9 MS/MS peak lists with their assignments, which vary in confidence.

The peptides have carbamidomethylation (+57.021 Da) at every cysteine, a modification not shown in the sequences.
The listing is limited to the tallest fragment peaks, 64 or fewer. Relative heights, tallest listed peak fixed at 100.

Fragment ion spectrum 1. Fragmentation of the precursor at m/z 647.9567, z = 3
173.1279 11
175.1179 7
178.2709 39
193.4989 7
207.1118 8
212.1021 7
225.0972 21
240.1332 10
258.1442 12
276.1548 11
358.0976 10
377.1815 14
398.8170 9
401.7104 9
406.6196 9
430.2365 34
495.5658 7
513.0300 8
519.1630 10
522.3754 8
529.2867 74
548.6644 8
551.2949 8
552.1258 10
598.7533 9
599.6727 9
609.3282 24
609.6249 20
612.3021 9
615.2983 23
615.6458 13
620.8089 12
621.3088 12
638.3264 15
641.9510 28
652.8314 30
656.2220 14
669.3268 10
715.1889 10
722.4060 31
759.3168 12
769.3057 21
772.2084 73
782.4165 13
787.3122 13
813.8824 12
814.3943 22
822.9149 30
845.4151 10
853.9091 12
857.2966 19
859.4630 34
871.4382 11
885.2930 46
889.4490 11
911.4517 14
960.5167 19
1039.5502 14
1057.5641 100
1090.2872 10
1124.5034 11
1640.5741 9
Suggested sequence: HSS(+79.97)CYGIPTHLYGLEK
Confidence: probable
Other possibilities: HS(+79.97)SCYGIPTHLYGLEK (outside chance)
Same sequence; the site is what is uncertain.
Formula: C83H125N22O28PS
Mass error: -0.5 ppm
Explained peaks for the first candidate:
173.1279 11 ?
175.1179 7 ?
178.2709 39 ?
193.4989 7 ?
207.1118 8 ?
212.1021 7 ?
225.0972 21 b(2)
240.1332 10 ?
258.1442 12 y(2)-H2O
276.1548 11 y(2)
358.0976 10 b(5)^2+
377.1815 14 ?
398.8170 9 ?
401.7104 9 ?
406.6196 9 ?
430.2365 34 y(7)^2+
495.5658 7 ?
513.0300 8 ?
519.1630 10 ?
522.3754 8 ?
529.2867 74 y(9)^2+
548.6644 8 ?
551.2949 8 ?
552.1258 10 b(4)
598.7533 9 ?
599.6727 9 ?
609.3282 24 y(5)
609.6249 20 ?
612.3021 9 ?
615.2983 23 prec-H3PO4^3+
615.6458 13 ?
620.8089 12 ?
621.3088 12 ?
638.3264 15 ?
641.9510 28 prec-H2O^3+
652.8314 30 ?
656.2220 14 ?
669.3268 10 internal-PTHLYG
715.1889 10 b(5)
722.4060 31 y(6)
759.3168 12 ?
769.3057 21 ?
772.2084 73 b(6)
782.4165 13 ?
787.3122 13 b(7)-H3PO4
813.8824 12 ?
814.3943 22 ?
822.9149 30 ?
845.4151 10 ?
853.9091 12 y(15)-H3PO4^2+
857.2966 19 a(7)
859.4630 34 y(7)
871.4382 11 ?
885.2930 46 b(7)
889.4490 11 ?
911.4517 14 ?
960.5167 19 y(8)
1039.5502 14 y(9)-H2O
1057.5641 100 y(9)
1090.2872 10 ?
1124.5034 11 ?
1640.5741 9 ?

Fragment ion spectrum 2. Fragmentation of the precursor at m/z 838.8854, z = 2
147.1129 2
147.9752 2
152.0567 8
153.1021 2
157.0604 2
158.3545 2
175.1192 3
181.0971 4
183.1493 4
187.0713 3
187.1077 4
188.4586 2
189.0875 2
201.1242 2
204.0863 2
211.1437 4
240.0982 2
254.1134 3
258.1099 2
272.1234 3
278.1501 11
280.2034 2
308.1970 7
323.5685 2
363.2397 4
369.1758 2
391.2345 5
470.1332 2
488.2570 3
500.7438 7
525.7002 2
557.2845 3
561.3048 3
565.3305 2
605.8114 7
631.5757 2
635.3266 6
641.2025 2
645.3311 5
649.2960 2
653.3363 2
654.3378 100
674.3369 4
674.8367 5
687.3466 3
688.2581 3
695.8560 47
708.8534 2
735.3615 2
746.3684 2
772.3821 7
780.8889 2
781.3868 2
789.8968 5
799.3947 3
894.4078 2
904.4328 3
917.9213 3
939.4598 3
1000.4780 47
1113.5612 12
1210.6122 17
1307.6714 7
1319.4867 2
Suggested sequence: TST(+79.97)PPLPMHFNAQR
Confidence: secure
Formula: C70H110N21O23PS
Mass error: +1.2 ppm
Explained peaks:
147.1129 2 ?
147.9752 2 ?
152.0567 8 ?
153.1021 2 ?
157.0604 2 ?
158.3545 2 ?
175.1192 3 y(1)
181.0971 4 ?
183.1493 4 internal-PL-CO
187.0713 3 ?
187.1077 4 ?
188.4586 2 ?
189.0875 2 b(2)
201.1242 2 ?
204.0863 2 ?
211.1437 4 internal-PL
240.0982 2 ?
254.1134 3 ?
258.1099 2 ?
272.1234 3 b(3)-H3PO4
278.1501 11 ?
280.2034 2 ?
308.1970 7 internal-PPL
323.5685 2 ?
363.2397 4 ?
369.1758 2 b(4)-H3PO4
391.2345 5 ?
470.1332 2 ?
488.2570 3 y(4)
500.7438 7 y(8)^2+
525.7002 2 ?
557.2845 3 y(9)^2+
561.3048 3 ?
565.3305 2 ?
605.8114 7 y(10)^2+
631.5757 2 ?
635.3266 6 y(5)
641.2025 2 ?
645.3311 5 ?
649.2960 2 ?
653.3363 2 ?
654.3378 100 y(11)^2+
674.3369 4 ?
674.8367 5 ?
687.3466 3 ?
688.2581 3 ?
695.8560 47 y(12)-H3PO4^2+
708.8534 2 ?
735.3615 2 ?
746.3684 2 ?
772.3821 7 y(6)
780.8889 2 ?
781.3868 2 ?
789.8968 5 prec-H3PO4^2+
799.3947 3 ?
894.4078 2 ?
904.4328 3 ?
917.9213 3 ?
939.4598 3 ?
1000.4780 47 y(8)
1113.5612 12 y(9)
1210.6122 17 y(10)
1307.6714 7 y(11)
1319.4867 2 ?

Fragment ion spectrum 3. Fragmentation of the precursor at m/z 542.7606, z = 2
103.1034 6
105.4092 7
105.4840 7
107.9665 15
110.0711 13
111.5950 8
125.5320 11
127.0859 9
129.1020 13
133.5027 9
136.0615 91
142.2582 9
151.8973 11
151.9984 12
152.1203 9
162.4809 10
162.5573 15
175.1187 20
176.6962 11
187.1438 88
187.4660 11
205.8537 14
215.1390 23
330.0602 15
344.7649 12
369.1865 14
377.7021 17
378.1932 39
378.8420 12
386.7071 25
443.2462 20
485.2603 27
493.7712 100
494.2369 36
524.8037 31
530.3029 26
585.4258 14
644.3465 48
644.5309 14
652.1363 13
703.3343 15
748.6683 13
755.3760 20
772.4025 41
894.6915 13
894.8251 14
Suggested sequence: TLQNS(+79.97)ASKR
Confidence: uncertain
Other possibilities: TLQNSAS(+79.97)KR (outside chance)
Same sequence; the site is what is uncertain.
Explained peaks for the first candidate:
103.1034 6 ?
105.4092 7 ?
105.4840 7 ?
107.9665 15 ?
110.0711 13 ?
111.5950 8 ?
125.5320 11 ?
127.0859 9 ?
129.1020 13 ?
133.5027 9 ?
136.0615 91 ?
142.2582 9 ?
151.8973 11 ?
151.9984 12 ?
152.1203 9 ?
162.4809 10 ?
162.5573 15 ?
175.1187 20 y(1)
176.6962 11 ?
187.1438 88 a(2)
187.4660 11 ?
205.8537 14 ?
215.1390 23 b(2)
330.0602 15 ?
344.7649 12 ?
369.1865 14 ?
377.7021 17 ?
378.1932 39 ?
378.8420 12 ?
386.7071 25 y(7)-H3PO4^2+
443.2462 20 y(8)-H3PO4^2+
485.2603 27 ?
493.7712 100 prec-H3PO4^2+
494.2369 36 ?
524.8037 31 ?
530.3029 26 y(5)-H3PO4
585.4258 14 ?
644.3465 48 y(6)-H3PO4
644.5309 14 ?
652.1363 13 ?
703.3343 15 ?
748.6683 13 ?
755.3760 20 ?
772.4025 41 y(7)-H3PO4
894.6915 13 ?
894.8251 14 ?

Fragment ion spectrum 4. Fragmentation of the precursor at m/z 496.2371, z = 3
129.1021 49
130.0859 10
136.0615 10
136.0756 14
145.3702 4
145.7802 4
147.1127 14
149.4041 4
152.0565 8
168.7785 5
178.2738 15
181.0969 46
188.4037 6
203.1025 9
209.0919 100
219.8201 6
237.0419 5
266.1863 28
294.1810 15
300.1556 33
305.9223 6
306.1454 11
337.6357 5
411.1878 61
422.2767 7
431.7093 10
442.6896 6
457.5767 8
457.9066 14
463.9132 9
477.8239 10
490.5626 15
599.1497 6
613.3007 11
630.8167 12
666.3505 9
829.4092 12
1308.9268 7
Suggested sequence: KS(+79.97)SFKYEDFKK
Confidence: uncertain
Other possibilities: KSS(+79.97)FKYEDFKK (uncertain)
Same sequence; the site is what is uncertain.
Explained peaks for the first candidate:
129.1021 49 y(1)-H2O
130.0859 10 y(1)-NH3
136.0615 10 ?
136.0756 14 imm Y
145.3702 4 ?
145.7802 4 ?
147.1127 14 y(1)
149.4041 4 ?
152.0565 8 ?
168.7785 5 ?
178.2738 15 ?
181.0969 46 ?
188.4037 6 ?
203.1025 9 ?
209.0919 100 ?
219.8201 6 ?
237.0419 5 ?
266.1863 28 ?
294.1810 15 ?
300.1556 33 ?
305.9223 6 ?
306.1454 11 ?
337.6357 5 ?
411.1878 61 b(6)^2+
422.2767 7 y(3)
431.7093 10 ?
442.6896 6 ?
457.5767 8 ?
457.9066 14 ?
463.9132 9 ?
477.8239 10 ?
490.5626 15 prec-NH3^3+
599.1497 6 ?
613.3007 11 ?
630.8167 12 y(10)-H3PO4^2+
666.3505 9 y(5)
829.4092 12 y(6)
1308.9268 7 ?

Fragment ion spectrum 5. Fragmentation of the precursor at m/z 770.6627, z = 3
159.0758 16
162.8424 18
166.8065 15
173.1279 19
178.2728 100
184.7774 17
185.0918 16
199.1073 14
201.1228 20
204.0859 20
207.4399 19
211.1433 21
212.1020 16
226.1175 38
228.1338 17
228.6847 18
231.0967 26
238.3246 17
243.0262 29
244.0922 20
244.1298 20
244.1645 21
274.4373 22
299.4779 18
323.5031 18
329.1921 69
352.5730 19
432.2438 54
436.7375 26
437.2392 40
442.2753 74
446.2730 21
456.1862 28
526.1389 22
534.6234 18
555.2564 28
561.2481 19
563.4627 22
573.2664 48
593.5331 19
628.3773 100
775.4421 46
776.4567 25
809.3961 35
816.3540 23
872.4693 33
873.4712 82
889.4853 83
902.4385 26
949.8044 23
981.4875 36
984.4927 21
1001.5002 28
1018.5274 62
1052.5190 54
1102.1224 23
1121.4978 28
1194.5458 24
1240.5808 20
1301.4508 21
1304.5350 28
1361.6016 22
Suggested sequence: no confident match

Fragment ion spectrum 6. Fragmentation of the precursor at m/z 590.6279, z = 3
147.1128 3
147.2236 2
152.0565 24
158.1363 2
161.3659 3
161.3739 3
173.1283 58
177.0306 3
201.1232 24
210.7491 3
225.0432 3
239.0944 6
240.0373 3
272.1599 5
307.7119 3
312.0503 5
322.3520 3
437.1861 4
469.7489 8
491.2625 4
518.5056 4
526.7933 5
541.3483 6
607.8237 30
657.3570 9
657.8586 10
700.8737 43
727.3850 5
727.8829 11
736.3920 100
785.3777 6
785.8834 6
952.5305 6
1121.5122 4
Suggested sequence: unknown

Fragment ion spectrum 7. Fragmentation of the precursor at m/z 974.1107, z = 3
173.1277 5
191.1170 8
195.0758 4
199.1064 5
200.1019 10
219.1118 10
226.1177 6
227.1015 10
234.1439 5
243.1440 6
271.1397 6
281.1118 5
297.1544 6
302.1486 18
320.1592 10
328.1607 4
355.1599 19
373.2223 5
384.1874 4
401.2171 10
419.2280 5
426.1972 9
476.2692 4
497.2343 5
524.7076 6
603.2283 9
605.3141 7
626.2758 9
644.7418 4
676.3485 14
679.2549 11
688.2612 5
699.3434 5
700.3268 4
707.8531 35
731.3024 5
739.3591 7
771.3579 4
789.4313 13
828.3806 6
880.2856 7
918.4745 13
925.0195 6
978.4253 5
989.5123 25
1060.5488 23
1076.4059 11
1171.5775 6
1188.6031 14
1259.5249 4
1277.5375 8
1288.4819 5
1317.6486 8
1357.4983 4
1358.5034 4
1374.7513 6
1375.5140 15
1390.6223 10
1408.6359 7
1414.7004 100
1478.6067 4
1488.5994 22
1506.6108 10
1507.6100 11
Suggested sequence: FS(+79.97)SEHPDPVETSIPEQAAEIAEELSK
Confidence: uncertain
Other possibilities: FSS(+79.97)EHPDPVETSIPEQAAEIAEELSK (uncertain)
Same sequence; the site is what is uncertain.
Explained peaks for the first candidate:
173.1277 5 ?
191.1170 8 ?
195.0758 4 ?
199.1064 5 internal-PE-CO
200.1019 10 internal-QA
219.1118 10 ?
226.1177 6 ?
227.1015 10 internal-PE
234.1439 5 y(2)
243.1440 6 ?
271.1397 6 internal-QAA
281.1118 5 ?
297.1544 6 ?
302.1486 18 ?
320.1592 10 ?
328.1607 4 ?
355.1599 19 internal-PEQ
373.2223 5 ?
384.1874 4 ?
401.2171 10 ?
419.2280 5 ?
426.1972 9 internal-PEQA
476.2692 4 y(4)
497.2343 5 internal-PEQAA
524.7076 6 ?
603.2283 9 b(10)^2+
605.3141 7 y(5)
626.2758 9 internal-PEQAAE
644.7418 4 b(11)-H2O^2+
676.3485 14 y(6)
679.2549 11 ?
688.2612 5 b(12)-H2O^2+
699.3434 5 y(13)-NH3^2+
700.3268 4 ?
707.8531 35 y(13)^2+
731.3024 5 ?
739.3591 7 ?
771.3579 4 ?
789.4313 13 y(7)
828.3806 6 ?
880.2856 7 b(7)
918.4745 13 y(8)
925.0195 6 ?
978.4253 5 b(9)-H3PO4
989.5123 25 y(9)
1060.5488 23 y(10)
1076.4059 11 b(9)
1171.5775 6 y(11)-NH3
1188.6031 14 y(11)
1259.5249 4 ?
1277.5375 8 ?
1288.4819 5 b(11)-H2O
1317.6486 8 y(12)
1357.4983 4 ?
1358.5034 4 ?
1374.7513 6 ?
1375.5140 15 b(12)-H2O
1390.6223 10 ?
1408.6359 7 b(13)-H3PO4
1414.7004 100 y(13)
1478.6067 4 a(13)
1488.5994 22 b(13)-H2O
1506.6108 10 b(13)
1507.6100 11 b(13) M+1

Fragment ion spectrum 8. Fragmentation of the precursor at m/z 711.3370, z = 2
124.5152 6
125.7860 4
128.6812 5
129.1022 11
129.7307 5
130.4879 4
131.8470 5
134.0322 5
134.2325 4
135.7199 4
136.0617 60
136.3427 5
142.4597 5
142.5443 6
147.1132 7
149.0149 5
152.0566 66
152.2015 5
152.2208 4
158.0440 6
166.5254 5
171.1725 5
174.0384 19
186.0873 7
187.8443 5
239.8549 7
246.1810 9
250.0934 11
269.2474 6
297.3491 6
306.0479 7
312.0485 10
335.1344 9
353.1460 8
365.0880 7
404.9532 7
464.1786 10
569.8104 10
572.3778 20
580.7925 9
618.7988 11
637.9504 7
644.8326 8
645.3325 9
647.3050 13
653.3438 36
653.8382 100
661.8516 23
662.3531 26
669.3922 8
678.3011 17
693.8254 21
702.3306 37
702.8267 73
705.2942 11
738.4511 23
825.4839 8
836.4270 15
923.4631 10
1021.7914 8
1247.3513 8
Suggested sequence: QGPSESPS(+79.97)PTKVK
Confidence: secure
Formula: C57H97N16O24P
Mass error: -0.3 ppm
Explained peaks:
124.5152 6 ?
125.7860 4 ?
128.6812 5 ?
129.1022 11 y(1)-H2O
129.7307 5 ?
130.4879 4 ?
131.8470 5 ?
134.0322 5 ?
134.2325 4 ?
135.7199 4 ?
136.0617 60 ?
136.3427 5 ?
142.4597 5 ?
142.5443 6 ?
147.1132 7 y(1)
149.0149 5 ?
152.0566 66 ?
152.2015 5 ?
152.2208 4 ?
158.0440 6 ?
166.5254 5 ?
171.1725 5 ?
174.0384 19 ?
186.0873 7 b(2)
187.8443 5 ?
239.8549 7 ?
246.1810 9 y(2)
250.0934 11 ?
269.2474 6 ?
297.3491 6 ?
306.0479 7 ?
312.0485 10 ?
335.1344 9 ?
353.1460 8 b(4)-NH3
365.0880 7 ?
404.9532 7 ?
464.1786 10 ?
569.8104 10 y(11)-H3PO4^2+
572.3778 20 y(5)
580.7925 9 ?
618.7988 11 y(11)^2+
637.9504 7 ?
644.8326 8 ?
645.3325 9 ?
647.3050 13 y(12)^2+
653.3438 36 ?
653.8382 100 ?
661.8516 23 ?
662.3531 26 prec-H3PO4^2+
669.3922 8 ?
678.3011 17 ?
693.8254 21 ?
702.3306 37 prec-H2O^2+
702.8267 73 prec-NH3^2+
705.2942 11 ?
738.4511 23 y(7)-H3PO4
825.4839 8 y(8)-H3PO4
836.4270 15 y(7)
923.4631 10 y(8)
1021.7914 8 ?
1247.3513 8 ?

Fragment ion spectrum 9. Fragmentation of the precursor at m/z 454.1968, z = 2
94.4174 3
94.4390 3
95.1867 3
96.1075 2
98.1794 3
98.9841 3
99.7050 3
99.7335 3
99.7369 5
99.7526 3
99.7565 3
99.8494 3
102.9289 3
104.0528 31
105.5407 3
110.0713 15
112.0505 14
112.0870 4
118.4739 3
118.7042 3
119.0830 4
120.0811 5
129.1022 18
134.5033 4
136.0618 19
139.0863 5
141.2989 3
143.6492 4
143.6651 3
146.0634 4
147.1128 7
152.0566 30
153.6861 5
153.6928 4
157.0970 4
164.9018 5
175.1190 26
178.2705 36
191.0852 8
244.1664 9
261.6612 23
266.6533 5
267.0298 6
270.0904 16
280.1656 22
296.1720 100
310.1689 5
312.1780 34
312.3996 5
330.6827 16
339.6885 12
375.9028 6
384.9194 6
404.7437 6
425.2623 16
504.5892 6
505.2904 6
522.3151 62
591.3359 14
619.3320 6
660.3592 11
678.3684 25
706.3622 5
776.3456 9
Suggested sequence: MSS(+79.97)PLHR
Confidence: secure
Formula: C34H59N12O13PS
Mass error: +0.8 ppm
Explained peaks:
94.4174 3 ?
94.4390 3 ?
95.1867 3 ?
96.1075 2 ?
98.1794 3 ?
98.9841 3 ?
99.7050 3 ?
99.7335 3 ?
99.7369 5 ?
99.7526 3 ?
99.7565 3 ?
99.8494 3 ?
102.9289 3 ?
104.0528 31 imm M
105.5407 3 ?
110.0713 15 imm H
112.0505 14 ?
112.0870 4 imm R-NH3
118.4739 3 ?
118.7042 3 ?
119.0830 4 ?
120.0811 5 ?
129.1022 18 ?
134.5033 4 ?
136.0618 19 ?
139.0863 5 ?
141.2989 3 ?
143.6492 4 ?
143.6651 3 ?
146.0634 4 ?
147.1128 7 ?
152.0566 30 ?
153.6861 5 ?
153.6928 4 ?
157.0970 4 ?
164.9018 5 ?
175.1190 26 y(1)
178.2705 36 ?
191.0852 8 a(2)
244.1664 9 ?
261.6612 23 y(4)^2+
266.6533 5 ?
267.0298 6 ?
270.0904 16 ?
280.1656 22 ?
296.1720 100 y(5)-H3PO4^2+
310.1689 5 ?
312.1780 34 y(2)
312.3996 5 ?
330.6827 16 ?
339.6885 12 y(6)-H3PO4^2+
375.9028 6 ?
384.9194 6 ?
404.7437 6 ?
425.2623 16 y(3)
504.5892 6 ?
505.2904 6 y(4)-NH3
522.3151 62 y(4)
591.3359 14 y(5)-H3PO4
619.3320 6 ?
660.3592 11 ?
678.3684 25 y(6)-H3PO4
706.3622 5 ?
776.3456 9 y(6)

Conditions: Organisms in this study: Saccharomyces cerevisiae and Homo sapiens. The measurements were made on Orbitrap Fusion Lumos.